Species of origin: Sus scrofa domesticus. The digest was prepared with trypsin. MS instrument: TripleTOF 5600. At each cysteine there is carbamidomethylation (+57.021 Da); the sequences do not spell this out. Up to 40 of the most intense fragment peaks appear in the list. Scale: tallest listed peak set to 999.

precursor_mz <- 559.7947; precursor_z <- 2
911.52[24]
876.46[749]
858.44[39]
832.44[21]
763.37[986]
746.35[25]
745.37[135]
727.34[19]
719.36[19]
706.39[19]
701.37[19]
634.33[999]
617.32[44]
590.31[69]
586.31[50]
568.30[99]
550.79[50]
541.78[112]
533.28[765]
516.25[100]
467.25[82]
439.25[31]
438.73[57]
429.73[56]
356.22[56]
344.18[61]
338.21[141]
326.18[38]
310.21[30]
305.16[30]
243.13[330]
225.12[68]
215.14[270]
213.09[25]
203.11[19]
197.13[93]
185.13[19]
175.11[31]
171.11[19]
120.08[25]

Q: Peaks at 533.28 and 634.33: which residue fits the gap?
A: Taking the difference yields 101.05, in agreement with threonine (T), residue mass 101.05.

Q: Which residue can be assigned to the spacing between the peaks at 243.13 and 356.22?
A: Measured gap 113.09 versus residue mass 113.08: a match to leucine or isoleucine (L/I).

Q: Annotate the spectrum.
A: 120.08 -> imm. F | 215.14 -> a2 | 225.12 -> b2-H2O | 243.13 -> b2 | 305.16 -> y2-NH3 | 338.21 -> b3-H2O | 344.18 -> internal LET | 356.22 -> b3 | 429.73 -> y7-H2O 2+ | 438.73 -> y7 2+ | 467.25 -> b4-H2O | 516.25 -> y4-NH3 | 533.28 -> y4 | 550.79 -> prec-H2O 2+ | 568.30 -> b5-H2O | 586.31 -> b5 | 634.33 -> y5 | 745.37 -> y6-H2O | 746.35 -> y6-NH3 | 763.37 -> y6 | 858.44 -> y7-H2O | 876.46 -> y7

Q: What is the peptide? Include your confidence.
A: ELLETPNFR [0.99]

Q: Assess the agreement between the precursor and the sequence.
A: Since the calculated m/z is 559.7957, the error works out to -1.7 ppm.